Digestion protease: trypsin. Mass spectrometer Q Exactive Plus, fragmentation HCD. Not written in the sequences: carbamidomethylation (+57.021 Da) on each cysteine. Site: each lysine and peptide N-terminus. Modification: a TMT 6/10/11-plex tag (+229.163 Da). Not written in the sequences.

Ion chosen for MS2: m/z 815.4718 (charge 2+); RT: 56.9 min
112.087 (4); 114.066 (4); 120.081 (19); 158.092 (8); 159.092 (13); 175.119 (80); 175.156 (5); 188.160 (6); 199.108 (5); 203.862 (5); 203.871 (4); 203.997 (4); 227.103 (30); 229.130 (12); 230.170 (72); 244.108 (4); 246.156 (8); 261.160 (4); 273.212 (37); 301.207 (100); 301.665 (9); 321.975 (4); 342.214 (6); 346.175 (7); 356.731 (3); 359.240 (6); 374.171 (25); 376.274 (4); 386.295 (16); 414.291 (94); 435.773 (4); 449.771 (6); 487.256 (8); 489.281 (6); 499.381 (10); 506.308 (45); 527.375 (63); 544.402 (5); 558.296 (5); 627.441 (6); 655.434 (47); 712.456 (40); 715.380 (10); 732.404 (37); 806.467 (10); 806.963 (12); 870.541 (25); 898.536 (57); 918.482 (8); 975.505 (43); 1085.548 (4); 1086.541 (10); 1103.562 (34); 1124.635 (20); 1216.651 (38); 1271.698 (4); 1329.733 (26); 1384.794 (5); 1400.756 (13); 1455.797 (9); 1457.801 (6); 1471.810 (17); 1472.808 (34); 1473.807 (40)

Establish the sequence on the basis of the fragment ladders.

The precursor at m/z 815.4718 with charge 2+ has a neutral mass of 1628.929 Da.

y ions read from the C-terminal end; the starting point is water plus a proton (19.018):
y1 175.119: +156.101 = R
y2 246.156: +71.037 = A
y3 359.240: +113.084 = L/I
y4 506.308: +147.068 = F
y6 732.404: +226.096 = a gap consistent with E + P
y7 918.482: +186.078 = W
y8 975.505: +57.023 = G
y9 1103.562: +128.057 = Q
y10 1216.651: +113.089 = L/I
y11 1329.733: +113.082 = L/I
Last y ion to whole peptide (MH+): 300.20 = A with the terminal +229.16

b series, N-terminal end first, starting from the mass of a proton (1.007):
b1 301.207: +300.200 = A with the terminal +229.16
b2 414.291: +113.084 = L/I
b3 527.375: +113.084 = L/I
b4 655.434: +128.059 = Q
b5 712.456: +57.022 = G
b6 898.536: +186.080 = W
b8 1124.635: +226.099 = a gap consistent with E + P
b9 1271.698: +147.063 = F
b10 1384.794: +113.096 = L/I
Delta mass, final b ion to full peptide (MH+ minus water): 227.13 = a gap consistent with A + R, or L/I + N, or Q + V

Sequence with mass gaps: ALLQGW<gap 226.099>FLAR. Read L as L or I.

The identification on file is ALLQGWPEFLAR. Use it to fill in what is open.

226.099: PE, 226.095 by calculation
Total: 1628.924 Da calculated, 1628.929 Da from the precursor.

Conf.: 99%
Peak identities: 112.087 imm(R-NH3); 120.081 imm(F); 158.092 y1-NH3; 159.092 imm(W); 175.119 y1; 199.108 int(PE-CO); 227.103 int(PE); 229.130 y2-NH3; 230.170 tag ion; 244.108 int(GW); 246.156 y2; 261.160 int(FL); 273.212 a1; 301.207 b1; 342.214 y3-NH3; 359.240 y3; 374.171 int(PEF); 386.295 a2; 414.291 b2; 487.256 int(PEFL); 489.281 y4-NH3; 499.381 a3; 506.308 y4; 527.375 b3; 558.296 int(PEFLA); 627.441 a4; 655.434 b4; 712.456 b5; 715.380 y6-NH3; 732.404 y6; 806.467 precursor-H2O²⁺; 806.963 precursor-NH3²⁺; 870.541 a6; 898.536 b6; 918.482 y7; 975.505 y8; 1085.548 y9-H2O; 1086.541 y9-NH3; 1103.562 y9; 1124.635 b8; 1216.651 y10; 1271.698 b9; 1329.733 y11; 1384.794 b10